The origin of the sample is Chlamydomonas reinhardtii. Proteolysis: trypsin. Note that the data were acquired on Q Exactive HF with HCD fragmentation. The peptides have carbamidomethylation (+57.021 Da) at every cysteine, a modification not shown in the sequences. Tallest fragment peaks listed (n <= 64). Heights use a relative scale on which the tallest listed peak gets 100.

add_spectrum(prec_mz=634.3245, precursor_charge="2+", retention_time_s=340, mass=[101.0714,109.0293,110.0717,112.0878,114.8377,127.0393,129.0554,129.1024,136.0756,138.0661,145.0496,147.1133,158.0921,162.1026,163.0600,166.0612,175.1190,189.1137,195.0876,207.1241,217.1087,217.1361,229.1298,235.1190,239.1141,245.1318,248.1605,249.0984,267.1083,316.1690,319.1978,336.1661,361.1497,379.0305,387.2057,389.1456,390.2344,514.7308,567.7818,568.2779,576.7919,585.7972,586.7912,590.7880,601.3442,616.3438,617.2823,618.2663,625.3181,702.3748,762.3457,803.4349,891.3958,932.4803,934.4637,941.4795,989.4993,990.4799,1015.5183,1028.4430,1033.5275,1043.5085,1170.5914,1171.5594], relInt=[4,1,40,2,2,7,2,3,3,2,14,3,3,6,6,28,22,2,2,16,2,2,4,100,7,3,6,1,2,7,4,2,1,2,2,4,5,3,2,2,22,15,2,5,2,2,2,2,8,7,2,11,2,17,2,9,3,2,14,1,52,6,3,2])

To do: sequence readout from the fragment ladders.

The precursor has m/z 634.3245 and charge 2+, which gives a neutral mass of 1266.634 Da.

y ions in order from the C-terminus, measured from water plus a proton (19.018):
y1 175.1190: +156.1012 = R
y ion 601.3442: +426.2252 = an unread stretch
y ion 803.4349: +202.0907 = a gap, perhaps A + M, or T + T
y ion 932.4803: +129.0454 = E
y ion 1033.5275: +101.0472 = T
y ion 1170.5914: +137.0639 = H
Subtracting the last y ion from MH+: 97.05 = P

The b ladder begins at 1.007 (a proton) and is read from the N-terminus:
b2 235.1190: +234.1117 = a gap, perhaps A + Y, or F + S, or H + P
b3 336.1661: +101.0471 = T

Partial sequence: PHTE<202.0907><426.2252>R.

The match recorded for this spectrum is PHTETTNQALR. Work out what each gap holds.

- TT: calculated 202.095, observed 202.0907
- NQAL: calculated 426.223, observed 426.2252
Total: 1266.632 Da calculated, 1266.634 Da from the precursor.

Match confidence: 99%
Annotation: Q immonium at 101.0714, H immonium at 110.0717, R-17 immonium at 112.0878, y1-17 at 158.0921, y1 at 175.1190, a2 at 207.1241, b2-18 at 217.1087, b2 at 235.1190, int(HT) at 239.1141, b3 at 336.1661, y10-18^2+ at 576.7919, y10^2+ at 585.7972, y5 at 601.3442, parent-18^2+ at 625.3181, y7 at 803.4349, b8-18 at 891.3958, y8 at 932.4803, y9-18 at 1015.5183, y9 at 1033.5275, y10 at 1170.5914